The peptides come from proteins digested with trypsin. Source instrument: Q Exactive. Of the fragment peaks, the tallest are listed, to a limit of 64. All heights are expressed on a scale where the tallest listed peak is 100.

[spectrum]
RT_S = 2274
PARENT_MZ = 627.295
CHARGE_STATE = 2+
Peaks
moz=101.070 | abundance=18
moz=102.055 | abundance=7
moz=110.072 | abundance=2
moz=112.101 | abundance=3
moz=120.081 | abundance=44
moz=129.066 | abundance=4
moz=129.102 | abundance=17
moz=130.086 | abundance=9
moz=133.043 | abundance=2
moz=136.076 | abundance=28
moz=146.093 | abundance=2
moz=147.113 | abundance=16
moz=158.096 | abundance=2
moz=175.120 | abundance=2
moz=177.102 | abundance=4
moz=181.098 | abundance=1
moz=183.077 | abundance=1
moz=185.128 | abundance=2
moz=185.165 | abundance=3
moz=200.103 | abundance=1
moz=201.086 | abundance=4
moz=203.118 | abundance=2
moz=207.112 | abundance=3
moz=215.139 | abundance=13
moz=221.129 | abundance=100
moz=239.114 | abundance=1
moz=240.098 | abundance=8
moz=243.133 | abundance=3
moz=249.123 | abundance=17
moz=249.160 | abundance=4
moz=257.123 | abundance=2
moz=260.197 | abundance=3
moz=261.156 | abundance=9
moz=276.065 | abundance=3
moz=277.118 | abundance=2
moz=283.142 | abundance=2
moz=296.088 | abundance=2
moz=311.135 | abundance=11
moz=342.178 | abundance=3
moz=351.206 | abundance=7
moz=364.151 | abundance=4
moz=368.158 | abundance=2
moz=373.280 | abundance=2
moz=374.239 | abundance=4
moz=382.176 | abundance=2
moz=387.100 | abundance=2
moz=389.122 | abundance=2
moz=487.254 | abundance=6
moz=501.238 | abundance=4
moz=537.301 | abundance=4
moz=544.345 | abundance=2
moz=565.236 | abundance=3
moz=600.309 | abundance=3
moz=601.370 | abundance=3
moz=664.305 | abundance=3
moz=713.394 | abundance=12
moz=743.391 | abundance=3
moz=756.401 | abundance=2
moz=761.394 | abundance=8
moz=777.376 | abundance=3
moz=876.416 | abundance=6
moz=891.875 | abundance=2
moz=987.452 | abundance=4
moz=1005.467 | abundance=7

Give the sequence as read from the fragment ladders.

Converting the precursor at m/z 627.295 (2+) to neutral mass gives 1252.575 Da.

Stepping through the y ions from the C-terminus, beginning from water plus a proton (19.018):
y1 147.113: +128.095 = K
y2 260.197: +113.084 = L/I
y3 373.280: +113.083 = L/I
y5 544.345: +171.065 = a mass that would fit G + N
y6 601.370: +57.025 = G
y7 761.394: +160.024 = C(+57.02)
y8 876.416: +115.022 = D
y9 1005.467: +129.051 = E
What remains between the final y ion and the whole peptide (MH+)? 248.12 = a mass that would fit F + T

So far the sequence reads <gap 248.12>EDC[+57.0215]G<gap 171.065>LLK, with masses in place of the unread parts. L stands for leucine or isoleucine, which have the same mass.

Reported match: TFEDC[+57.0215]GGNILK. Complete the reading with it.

248.12 = TF (calculated 248.116)
171.065 = GN (calculated 171.064)
Calculated mass 1252.576 Da; observed 1252.575 Da.

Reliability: 0.99
Peak assignments:
ion	m/z
imm E	102.055
imm F	120.081
y1-H2O	129.102
y1-NH3	130.086
imm C(cam)	133.043
y1	147.113
a2	221.129
b2	249.123
y2	260.197
int(DC[+57.0215])	276.065
int(FE)	277.118
int(GGNI)	342.178
y3	373.280
int(C[+57.0215]GGN)	389.122
y5	544.345
y6	601.370
y7	761.394
y8	876.416
y9-H2O	987.452
y9	1005.467